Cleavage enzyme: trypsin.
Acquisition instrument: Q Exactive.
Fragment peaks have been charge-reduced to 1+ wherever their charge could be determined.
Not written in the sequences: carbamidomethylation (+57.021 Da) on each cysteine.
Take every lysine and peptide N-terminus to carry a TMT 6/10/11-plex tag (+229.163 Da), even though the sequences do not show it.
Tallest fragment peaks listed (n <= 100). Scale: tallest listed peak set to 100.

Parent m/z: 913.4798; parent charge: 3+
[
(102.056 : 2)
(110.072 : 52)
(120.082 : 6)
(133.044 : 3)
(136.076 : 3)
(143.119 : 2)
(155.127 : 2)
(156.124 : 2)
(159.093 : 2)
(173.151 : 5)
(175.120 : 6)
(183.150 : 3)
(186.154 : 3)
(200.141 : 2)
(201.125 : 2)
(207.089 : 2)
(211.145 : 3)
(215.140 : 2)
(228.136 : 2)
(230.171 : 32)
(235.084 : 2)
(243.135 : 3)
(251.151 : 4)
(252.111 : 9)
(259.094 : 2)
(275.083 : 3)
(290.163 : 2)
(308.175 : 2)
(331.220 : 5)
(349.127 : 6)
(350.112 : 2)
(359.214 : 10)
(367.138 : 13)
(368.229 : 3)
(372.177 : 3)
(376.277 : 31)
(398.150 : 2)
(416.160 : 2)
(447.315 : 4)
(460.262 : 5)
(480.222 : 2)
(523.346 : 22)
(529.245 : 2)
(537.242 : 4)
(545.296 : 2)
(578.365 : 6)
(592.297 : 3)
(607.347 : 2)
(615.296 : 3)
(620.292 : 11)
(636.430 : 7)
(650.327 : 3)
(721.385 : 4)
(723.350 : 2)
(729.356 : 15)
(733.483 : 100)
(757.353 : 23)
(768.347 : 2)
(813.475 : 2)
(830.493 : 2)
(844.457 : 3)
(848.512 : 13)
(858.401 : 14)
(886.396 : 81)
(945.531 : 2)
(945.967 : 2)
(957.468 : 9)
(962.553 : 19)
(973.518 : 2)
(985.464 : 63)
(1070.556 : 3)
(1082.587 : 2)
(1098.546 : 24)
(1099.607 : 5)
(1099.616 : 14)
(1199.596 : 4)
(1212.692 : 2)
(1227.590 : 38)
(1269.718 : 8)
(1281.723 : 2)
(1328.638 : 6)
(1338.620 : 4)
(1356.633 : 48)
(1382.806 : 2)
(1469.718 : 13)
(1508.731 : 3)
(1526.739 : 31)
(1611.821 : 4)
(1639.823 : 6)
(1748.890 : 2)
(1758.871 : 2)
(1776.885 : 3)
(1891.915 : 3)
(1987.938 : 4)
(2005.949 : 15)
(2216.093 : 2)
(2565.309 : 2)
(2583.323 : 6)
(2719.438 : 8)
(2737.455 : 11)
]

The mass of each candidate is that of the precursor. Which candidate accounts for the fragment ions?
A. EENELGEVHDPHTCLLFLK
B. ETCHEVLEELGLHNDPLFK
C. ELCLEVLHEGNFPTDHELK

B, peptide ETCHEVLEELGLHNDPLFK. Number of matched b and y ions: 3 for A, 26 for B and 3 for C.

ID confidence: 99%
Fragment ions: 376.277 = y1; 523.346 = y2; 636.430 = y3; 733.483 = y4; 848.512 = y5; 962.553 = y6; 1099.607 = y7; 1212.692 = y8; 1269.718 = y9; 1382.806 = y10; 359.214 = b1; 460.262 = b2; 620.292 = b3; 757.353 = b4; 886.396 = b5; 985.464 = b6; 1098.546 = b7; 1227.590 = b8; 1356.633 = b9; 1469.718 = b10; 1526.739 = b11; 1639.823 = b12; 1776.885 = b13; 945.967 = b14++; 2005.949 = b15; 2216.093 = b17; 830.493 = y5-H2O; 945.531 = y6-NH3; 1082.587 = y7-NH3; 1338.620 = b9-H2O; 1508.731 = b11-H2O; 1758.871 = b13-H2O; 1987.938 = b15-H2O; 331.220 = a1; 592.297 = a3; 729.356 = a4; 858.401 = a5; 957.468 = a6; 1070.556 = a7; 1199.596 = a8; 1328.638 = a9; 1611.821 = a12; 1748.890 = a13; 183.150 = internal-PL-CO; 211.145 = internal-PL; 215.140 = internal-LE-CO; 243.135 = internal-LE; 251.151 = internal-LH; 252.111 = internal-HN; 259.094 = internal-EE; 308.175 = internal-GLH; 367.138 = internal-HND; 372.177 = internal-LEE; 480.222 = internal-LHND; 102.056 = E immonium; 110.072 = H immonium; 120.082 = F immonium; 133.044 = C(cam) immonium; 230.171 = cleaved tag